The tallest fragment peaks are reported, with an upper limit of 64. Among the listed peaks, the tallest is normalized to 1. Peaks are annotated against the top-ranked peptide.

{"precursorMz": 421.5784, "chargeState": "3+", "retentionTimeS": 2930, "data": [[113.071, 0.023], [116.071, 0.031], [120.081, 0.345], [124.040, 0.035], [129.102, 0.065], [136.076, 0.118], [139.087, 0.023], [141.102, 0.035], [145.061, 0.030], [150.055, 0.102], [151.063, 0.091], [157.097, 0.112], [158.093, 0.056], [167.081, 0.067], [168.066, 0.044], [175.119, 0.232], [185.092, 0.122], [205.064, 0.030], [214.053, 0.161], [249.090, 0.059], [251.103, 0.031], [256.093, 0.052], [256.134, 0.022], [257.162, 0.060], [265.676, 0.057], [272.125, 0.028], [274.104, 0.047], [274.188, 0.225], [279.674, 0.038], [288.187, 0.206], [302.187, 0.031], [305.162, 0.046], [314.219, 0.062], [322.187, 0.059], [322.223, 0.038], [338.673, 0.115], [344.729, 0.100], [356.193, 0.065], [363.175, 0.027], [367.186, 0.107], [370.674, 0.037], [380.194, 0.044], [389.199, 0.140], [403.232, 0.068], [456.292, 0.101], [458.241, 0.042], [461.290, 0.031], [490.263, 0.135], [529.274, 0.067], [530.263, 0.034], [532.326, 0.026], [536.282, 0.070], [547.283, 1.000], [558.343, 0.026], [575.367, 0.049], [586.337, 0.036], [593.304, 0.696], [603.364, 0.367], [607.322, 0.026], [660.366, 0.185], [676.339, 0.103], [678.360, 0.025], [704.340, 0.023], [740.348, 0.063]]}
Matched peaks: y1 +R = 175.119; y2 +V = 274.188; y3 +E = 403.232; y4 +S = 490.263; y5 +G = 547.283; y6 +L = 660.366; b2 +KK(cam) = 314.219; b4 +AA = 456.292; b5 +F = 603.364; b5^2 = 302.187; y1-NH3 = 158.093; y2-NH3 = 257.162; y5-H2O = 529.274; y5-NH3 = 530.263; b5-NH3 = 586.337; a5 = 575.367; int. GS = 145.061; int. GSE-H2O = 256.093; int. GSE = 274.104; imm. F = 120.081
Likeliest peptide: KK(cam)AAFLGSEVR
Confidence: 0.65
Other possibilities: none

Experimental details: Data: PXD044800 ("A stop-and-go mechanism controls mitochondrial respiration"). Species sampled: Saccharomyces cerevisiae. The sample: material: mitochondria. Proteins were digested with trypsin. Instrument used: Orbitrap Exploris 480.